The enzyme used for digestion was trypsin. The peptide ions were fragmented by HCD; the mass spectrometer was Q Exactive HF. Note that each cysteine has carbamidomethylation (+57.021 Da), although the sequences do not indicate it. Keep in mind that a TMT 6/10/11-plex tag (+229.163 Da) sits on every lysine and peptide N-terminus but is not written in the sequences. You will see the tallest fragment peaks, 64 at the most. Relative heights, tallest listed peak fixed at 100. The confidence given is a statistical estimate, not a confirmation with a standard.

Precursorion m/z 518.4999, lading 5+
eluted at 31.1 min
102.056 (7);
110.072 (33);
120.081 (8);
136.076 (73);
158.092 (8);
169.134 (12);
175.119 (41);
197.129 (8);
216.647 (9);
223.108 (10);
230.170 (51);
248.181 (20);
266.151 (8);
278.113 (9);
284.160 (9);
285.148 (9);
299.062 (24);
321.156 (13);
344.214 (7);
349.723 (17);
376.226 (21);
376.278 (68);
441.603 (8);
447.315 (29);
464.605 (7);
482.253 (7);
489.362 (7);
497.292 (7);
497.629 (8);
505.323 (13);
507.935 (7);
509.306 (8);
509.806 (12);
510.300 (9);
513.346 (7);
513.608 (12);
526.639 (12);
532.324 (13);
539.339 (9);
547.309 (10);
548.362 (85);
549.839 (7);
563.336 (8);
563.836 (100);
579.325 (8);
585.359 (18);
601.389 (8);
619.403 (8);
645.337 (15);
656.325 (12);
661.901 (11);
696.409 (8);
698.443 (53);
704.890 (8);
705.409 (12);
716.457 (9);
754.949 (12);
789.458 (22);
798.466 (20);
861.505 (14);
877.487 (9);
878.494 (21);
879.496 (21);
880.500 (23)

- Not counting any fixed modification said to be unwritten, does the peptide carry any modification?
  Negative.

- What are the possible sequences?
  HDSSLKPVSVSYNPATAK
How sure: 0.99

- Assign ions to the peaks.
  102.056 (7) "unknown";
110.072 (33) "imm(H)";
120.081 (8) "unknown";
136.076 (73) "imm(Y)";
158.092 (8) "unknown";
169.134 (12) "int PV-CO";
175.119 (41) "unknown";
197.129 (8) "int PV";
216.647 (9) "unknown";
223.108 (10) "unknown";
230.170 (51) "whole tag";
248.181 (20) "unknown";
266.151 (8) "int PVS-H2O";
278.113 (9) "int YN";
284.160 (9) "int PVS";
285.148 (9) "b3 2+";
299.062 (24) "unknown";
321.156 (13) "unknown";
344.214 (7) "unknown";
349.723 (17) "y5-H2O 2+";
376.226 (21) "b6 3+";
376.278 (68) "y1";
441.603 (8) "b8 3+";
447.315 (29) "y2";
464.605 (7) "unknown";
482.253 (7) "b2";
489.362 (7) "unknown";
497.292 (7) "y7 2+";
497.629 (8) "unknown";
505.323 (13) "unknown";
507.935 (7) "unknown";
509.306 (8) "unknown";
509.806 (12) "unknown";
510.300 (9) "unknown";
513.346 (7) "unknown";
513.608 (12) "unknown";
526.639 (12) "unknown";
532.324 (13) "unknown";
539.339 (9) "unknown";
547.309 (10) "unknown";
548.362 (85) "y3";
549.839 (7) "unknown";
563.336 (8) "unknown";
563.836 (100) "b6 2+";
579.325 (8) "unknown";
585.359 (18) "unknown";
601.389 (8) "y4-H2O";
619.403 (8) "y4";
645.337 (15) "unknown";
656.325 (12) "b4";
661.901 (11) "b8 2+";
696.409 (8) "b9-H2O 2+";
698.443 (53) "y5-H2O";
704.890 (8) "unknown";
705.409 (12) "b9 2+";
716.457 (9) "y5";
754.949 (12) "b10 2+";
789.458 (22) "b11-H2O 2+";
798.466 (20) "b11 2+";
861.505 (14) "unknown";
877.487 (9) "unknown";
878.494 (21) "unknown";
879.496 (21) "unknown";
880.500 (23) "unknown"

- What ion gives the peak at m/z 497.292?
  m/z 497.292 is labelled y7 2+, which refers to the last 7 residues (YNPATAK), charge 2+.